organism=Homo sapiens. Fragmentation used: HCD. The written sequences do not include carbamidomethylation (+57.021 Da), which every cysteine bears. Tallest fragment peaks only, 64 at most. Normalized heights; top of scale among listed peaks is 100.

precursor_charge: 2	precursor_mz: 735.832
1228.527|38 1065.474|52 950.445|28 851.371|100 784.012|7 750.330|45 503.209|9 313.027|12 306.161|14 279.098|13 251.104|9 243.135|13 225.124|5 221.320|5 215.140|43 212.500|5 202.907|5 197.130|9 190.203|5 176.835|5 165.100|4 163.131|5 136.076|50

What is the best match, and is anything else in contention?
ELYDVTWEEMR
ID confidence: 90%
Runners-up: n/a

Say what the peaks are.
y2 +MR 306.16, y5 +WEE 750.33, y6 +T 851.37, y7 +V 950.45, y8 +D 1065.47, y9 +Y 1228.53, b2 +EL 243.14, b2-H2O 225.12, b4-H2O 503.21, a2 215.14, int. YD-CO 251.10, int. YD 279.10, imm(Y) 136.08

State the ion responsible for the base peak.
The peak at m/z 851.371 comes from y6, that is, the last 6 residues (TWEEMR), charge 1+.

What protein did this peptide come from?
ER membrane protein complex subunit 2 (EMC2, Q15006), residues 6 to 16.

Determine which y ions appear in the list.
y2, y5, y6, y7, y8 and y9.